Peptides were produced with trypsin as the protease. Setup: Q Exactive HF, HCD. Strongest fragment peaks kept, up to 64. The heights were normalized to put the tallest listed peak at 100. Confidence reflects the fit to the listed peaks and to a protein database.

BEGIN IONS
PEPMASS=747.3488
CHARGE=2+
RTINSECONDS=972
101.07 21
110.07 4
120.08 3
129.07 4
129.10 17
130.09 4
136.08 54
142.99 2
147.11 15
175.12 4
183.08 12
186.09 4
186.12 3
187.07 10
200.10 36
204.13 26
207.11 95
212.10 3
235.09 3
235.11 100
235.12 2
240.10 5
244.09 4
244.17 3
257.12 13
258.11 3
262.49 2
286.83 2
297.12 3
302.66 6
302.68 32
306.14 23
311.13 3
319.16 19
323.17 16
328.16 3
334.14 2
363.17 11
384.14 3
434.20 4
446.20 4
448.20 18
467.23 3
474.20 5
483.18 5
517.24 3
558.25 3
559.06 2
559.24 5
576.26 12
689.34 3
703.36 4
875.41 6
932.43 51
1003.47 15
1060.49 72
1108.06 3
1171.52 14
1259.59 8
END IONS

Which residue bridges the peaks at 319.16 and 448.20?
The step is 129.04; glutamate (E) has residue mass 129.04 and matches it.

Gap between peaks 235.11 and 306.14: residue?
It works out to 71.03, which fits alanine (A) (residue mass 71.04).

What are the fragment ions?
m/z 147.11: y1
m/z 204.13: y2
m/z 319.16: y3
m/z 448.20: y4
m/z 576.26: y5
m/z 689.34: y6
m/z 875.41: y8
m/z 932.43: y9
m/z 1003.47: y10
m/z 1060.49: y11
m/z 1259.59: y13
m/z 235.11: b2
m/z 306.14: b3
m/z 434.20: b4
m/z 129.10: y1-H2O
m/z 130.09: y1-NH3
m/z 186.12: y2-H2O
m/z 558.25: y5-H2O
m/z 559.24: y5-NH3
m/z 1171.52: y12-NH3
m/z 474.20: b5-NH3
m/z 207.11: a2
m/z 129.07: GA internal
m/z 186.09: QG internal
m/z 187.07: GE internal
m/z 200.10: AQ internal
m/z 240.10: QE-H2O internal
m/z 244.09: GEG internal
m/z 257.12: AQG internal
m/z 258.11: QE internal
m/z 328.16: AQGA internal
m/z 363.17: YAQ internal
m/z 101.07: immonium Q
m/z 136.08: immonium Y

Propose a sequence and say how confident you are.
AYAQGAGEGLQEDGK
Confidence: confident

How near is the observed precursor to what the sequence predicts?
m/z (calc) = 747.3470; error = +2.4 ppm.